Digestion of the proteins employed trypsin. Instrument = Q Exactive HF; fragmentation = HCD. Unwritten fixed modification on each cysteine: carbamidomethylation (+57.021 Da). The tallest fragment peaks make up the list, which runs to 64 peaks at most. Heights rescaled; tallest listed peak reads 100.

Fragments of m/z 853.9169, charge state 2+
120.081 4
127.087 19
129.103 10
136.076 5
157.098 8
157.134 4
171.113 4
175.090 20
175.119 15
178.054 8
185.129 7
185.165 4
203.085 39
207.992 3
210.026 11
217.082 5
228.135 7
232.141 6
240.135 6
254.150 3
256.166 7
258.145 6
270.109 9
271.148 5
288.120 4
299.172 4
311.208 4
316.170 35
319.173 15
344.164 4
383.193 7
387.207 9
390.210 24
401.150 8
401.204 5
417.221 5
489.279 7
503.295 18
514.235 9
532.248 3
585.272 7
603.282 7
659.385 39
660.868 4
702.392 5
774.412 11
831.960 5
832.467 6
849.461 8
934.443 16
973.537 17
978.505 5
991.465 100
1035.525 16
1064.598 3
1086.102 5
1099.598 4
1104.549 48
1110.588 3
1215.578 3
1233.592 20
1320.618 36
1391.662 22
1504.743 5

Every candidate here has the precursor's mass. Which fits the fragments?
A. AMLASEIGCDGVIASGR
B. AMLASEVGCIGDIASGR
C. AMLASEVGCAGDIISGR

Result: A, AMLASEIGCDGVIASGR. Matched b and y ions per candidate: 18 for A, 14 for B and 12 for C.

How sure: 0.99
Interpreted peaks: y10 (991.465), y11 (1104.549), y7 (659.385), b2 (203.085), y13 (1320.618), b3 (316.170), y4 (390.210), y14 (1391.662), y12 (1233.592), a2 (175.090), y5 (503.295), y9 (934.443), y3 (319.173), y1 (175.119), y8 (774.412), internal GV-CO (129.103), internal ASE-H2O (270.109), b4 (387.207), internal GV (157.098), b6-H2O (585.272), b6 (603.282), internal LA (185.129), y2 (232.141), internal LASE (401.204), y15 (1504.743), internal SE (217.082), internal ASE (288.120), internal IG (171.113), internal LA-CO (157.134), y12-H2O (1215.578)